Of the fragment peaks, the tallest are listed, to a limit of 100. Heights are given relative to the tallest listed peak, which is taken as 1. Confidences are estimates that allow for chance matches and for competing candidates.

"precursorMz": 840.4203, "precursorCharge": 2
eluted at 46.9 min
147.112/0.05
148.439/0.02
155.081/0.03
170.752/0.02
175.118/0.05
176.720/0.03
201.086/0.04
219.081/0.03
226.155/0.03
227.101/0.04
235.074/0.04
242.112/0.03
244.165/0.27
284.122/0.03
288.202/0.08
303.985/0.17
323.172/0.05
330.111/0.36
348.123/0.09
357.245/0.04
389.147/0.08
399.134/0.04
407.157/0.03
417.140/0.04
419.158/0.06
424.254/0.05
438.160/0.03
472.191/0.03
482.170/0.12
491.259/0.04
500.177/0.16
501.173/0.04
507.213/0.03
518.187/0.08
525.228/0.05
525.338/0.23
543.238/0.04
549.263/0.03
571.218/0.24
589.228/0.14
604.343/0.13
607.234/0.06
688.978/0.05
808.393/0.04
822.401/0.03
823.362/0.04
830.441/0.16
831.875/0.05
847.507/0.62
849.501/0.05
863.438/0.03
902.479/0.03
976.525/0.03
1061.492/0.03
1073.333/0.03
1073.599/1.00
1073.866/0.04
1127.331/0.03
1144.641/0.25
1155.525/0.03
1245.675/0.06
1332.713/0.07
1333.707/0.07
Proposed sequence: EAM[Oxidation]STAPEPPQPALPK
P(correct): 0.99
Mods: oxidation on M3; Precursor mass error: +1.4 ppm; Bonds covered: 10 of 15; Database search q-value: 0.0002; Organism: Bos taurus
Interpreted peaks: y1 (147.112); y2 (244.165); y3 (357.245); y5 (525.338); y8 (847.507); y8(2+) (424.254); y10 (1073.599); y11 (1144.641); y12 (1245.675); y13 (1332.713); b2 (201.086); b3 (348.123); b6 (607.234); y2-H2O (226.155); b3-CH4SO (284.122); b3-H2O (330.111); b4-H2O (417.140); b5-H2O (518.187); b6-CH4SO (543.238); b6-H2O (589.228); int AM[Oxidation] (219.081); int PE (227.101); int M[Oxidation]S (235.074); int PPQ (323.172); int AM[Oxidation]ST (407.157); int PPQPA (491.259); int PEPPQ (549.263); int PPQPAL (604.343); y13 13C (1333.707)

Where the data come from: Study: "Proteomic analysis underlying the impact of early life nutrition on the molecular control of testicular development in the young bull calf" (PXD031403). The origin of the sample is Bos taurus. Recorded for this sample: material: testes parenchyma. Cleavage enzyme: trypsin. Spectra from Q Exactive, fragmentation method HCD.